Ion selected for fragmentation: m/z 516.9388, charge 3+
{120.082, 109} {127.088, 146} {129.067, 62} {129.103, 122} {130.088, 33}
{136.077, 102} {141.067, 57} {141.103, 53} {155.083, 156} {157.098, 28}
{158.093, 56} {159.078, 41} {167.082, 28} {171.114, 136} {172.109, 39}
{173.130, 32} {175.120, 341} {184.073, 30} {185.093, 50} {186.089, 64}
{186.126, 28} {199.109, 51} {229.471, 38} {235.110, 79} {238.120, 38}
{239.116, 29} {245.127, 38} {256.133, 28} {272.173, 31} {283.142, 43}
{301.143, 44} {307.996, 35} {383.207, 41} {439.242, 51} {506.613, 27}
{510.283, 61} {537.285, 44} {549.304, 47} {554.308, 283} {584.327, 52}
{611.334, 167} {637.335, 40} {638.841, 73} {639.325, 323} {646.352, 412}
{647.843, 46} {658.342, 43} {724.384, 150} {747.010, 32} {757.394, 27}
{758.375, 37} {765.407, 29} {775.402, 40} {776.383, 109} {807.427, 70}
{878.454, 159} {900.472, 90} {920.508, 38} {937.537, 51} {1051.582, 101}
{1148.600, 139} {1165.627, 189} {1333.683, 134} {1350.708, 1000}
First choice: TPGQNNLNRPGPQR (very high)
Molecular formula: C63H105N25O21; Theoretical neutral mass: 1547.7917 Da; Error: +1.9 ppm; Bonds covered: 8 of 13; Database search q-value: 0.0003; Protein match: E3 ubiquitin-protein ligase DTX1 (DTX1, Q86Y01); Neutral mass: 1547.795 Da; Order taken from the database: L7-R9, P10-Q13
Labelled peaks: 127.088 internal-PG-CO; 155.083 internal-PG; 158.093 y_1-NH3; 171.114 a_2; 175.120 y_1; 186.089 internal-GQ; 199.109 b_2; 238.120 b_3-H2O; 256.133 b_3; 283.142 internal-PGQ; 383.207 y_3-NH3; 439.242 y_4-H2O; 537.285 y_5-NH3; 554.308 y_5; 724.384 y_13^2+; 807.427 y_7-NH3; 920.508 y_8-NH3; 937.537 y_8; 1051.582 y_9; 1148.600 y_10-NH3; 1165.627 y_10; 1333.683 y_12-NH3; 1350.708 y_12

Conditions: Sample organism: Homo sapiens. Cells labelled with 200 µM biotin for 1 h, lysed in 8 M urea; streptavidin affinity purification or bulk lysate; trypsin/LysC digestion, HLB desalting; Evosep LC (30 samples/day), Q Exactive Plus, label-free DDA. The peptides result from digestion with trypsin. The software merged each recognised isotope cluster into one peak at charge 1.